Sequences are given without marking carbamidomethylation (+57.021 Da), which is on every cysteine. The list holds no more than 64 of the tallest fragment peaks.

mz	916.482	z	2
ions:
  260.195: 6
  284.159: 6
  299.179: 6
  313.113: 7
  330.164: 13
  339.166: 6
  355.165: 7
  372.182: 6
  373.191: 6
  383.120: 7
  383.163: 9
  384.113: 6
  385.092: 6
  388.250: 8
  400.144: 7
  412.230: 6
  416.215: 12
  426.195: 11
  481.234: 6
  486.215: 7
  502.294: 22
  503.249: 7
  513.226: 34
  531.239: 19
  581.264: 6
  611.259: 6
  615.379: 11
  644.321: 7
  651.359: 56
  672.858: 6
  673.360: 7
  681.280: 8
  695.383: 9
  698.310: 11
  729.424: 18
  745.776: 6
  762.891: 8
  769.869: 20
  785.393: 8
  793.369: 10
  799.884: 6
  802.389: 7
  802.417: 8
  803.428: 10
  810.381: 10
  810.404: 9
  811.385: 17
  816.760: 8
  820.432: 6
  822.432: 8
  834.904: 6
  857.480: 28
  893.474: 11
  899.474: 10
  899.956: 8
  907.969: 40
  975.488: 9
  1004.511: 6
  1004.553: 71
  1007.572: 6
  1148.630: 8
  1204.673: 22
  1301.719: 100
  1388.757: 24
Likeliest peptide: LDTNSPSIFQNLNQLK
Match confidence: 99%
Molecular formula: C80H130N22O27; Source protein: Neurobeachin-like protein 2 (Nbeal2, Q6ZQA0); Residues: 2346-2361; Taxon: Mus musculus
Fragment ions: 260.195 y2, 330.164 b3, 388.250 y3, 426.195 b4-H2O, 502.294 y4, 513.226 b5-H2O, 531.239 b5, 611.259 b6-NH3, 615.379 y5, 651.359 y11++, 698.310 b7-NH3, 729.424 y6, 802.417 y14++, 810.404 b8-H2O, 811.385 b8-NH3, 857.480 y7, 907.969 precursor-NH3++, 975.488 b9, 1004.553 y8, 1204.673 y10, 1301.719 y11, 1388.757 y12

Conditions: Species: Mus musculus. The proteins underwent trypsin digestion. MS/MS acquired on timsTOF Pro 2.